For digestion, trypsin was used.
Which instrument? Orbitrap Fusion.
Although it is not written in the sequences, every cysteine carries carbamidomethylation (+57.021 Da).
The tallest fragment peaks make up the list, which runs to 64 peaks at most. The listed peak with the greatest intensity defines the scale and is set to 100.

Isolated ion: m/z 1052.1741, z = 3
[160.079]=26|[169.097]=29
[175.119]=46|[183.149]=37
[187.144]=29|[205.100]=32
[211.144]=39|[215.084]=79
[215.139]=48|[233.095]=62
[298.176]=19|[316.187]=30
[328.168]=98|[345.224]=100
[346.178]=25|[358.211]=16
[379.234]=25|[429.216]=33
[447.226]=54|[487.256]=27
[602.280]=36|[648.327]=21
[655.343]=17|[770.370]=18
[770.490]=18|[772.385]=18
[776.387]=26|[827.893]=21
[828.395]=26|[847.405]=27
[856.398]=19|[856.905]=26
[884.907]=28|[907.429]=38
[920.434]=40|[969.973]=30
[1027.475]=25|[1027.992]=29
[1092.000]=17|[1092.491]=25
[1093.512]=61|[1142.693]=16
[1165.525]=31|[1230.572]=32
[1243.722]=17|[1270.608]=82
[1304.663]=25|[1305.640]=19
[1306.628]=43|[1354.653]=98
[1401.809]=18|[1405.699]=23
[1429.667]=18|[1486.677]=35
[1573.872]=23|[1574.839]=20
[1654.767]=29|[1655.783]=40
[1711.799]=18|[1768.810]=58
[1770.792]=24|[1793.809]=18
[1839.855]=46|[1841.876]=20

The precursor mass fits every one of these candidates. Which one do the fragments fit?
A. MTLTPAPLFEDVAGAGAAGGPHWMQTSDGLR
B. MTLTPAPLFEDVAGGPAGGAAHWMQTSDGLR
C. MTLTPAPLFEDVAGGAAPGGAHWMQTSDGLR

The answer is B. Counting the matched b and y ions gives 22 for A, 26 for B and 24 for C.

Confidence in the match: 99%
Peak assignments:
  169.10 int. PA
  175.12 y1+
  183.15 int. PL-CO
  187.14 int. TL-CO
  205.10 a2+
  211.14 int. PL
  215.08 b2-H2O+
  215.14 int. TL
  233.10 b2+
  298.18 int. TLT-H2O
  316.19 int. TLT
  328.17 b3-H2O+
  345.22 y3+
  346.18 b3+
  358.21 int. PLF
  379.23 int. PAPL
  429.22 b4-H2O+
  447.23 b4+
  487.26 int. PLFE
  602.28 int. PLFED
  648.33 y6+
  655.34 int. PAPLFE
  770.37 y15-H2O++
  776.39 y7+
  827.89 y16++
  828.40 y16++ iso1
  847.41 y17-H2O++
  856.40 y17++
  856.91 y17++ iso1
  884.91 y18++
  907.43 y8+
  920.43 y19++
  969.97 y20++
  1027.48 y21++
  1092.00 y22++
  1093.51 y9+
  1165.53 y23++
  1230.57 y10+
  1270.61 y25++
  1354.65 y27++
  1429.67 y13+
  1486.68 y14+
  1654.77 y16+
  1655.78 y16+ iso1
  1711.80 y17+
  1768.81 y18+
  1839.86 y19+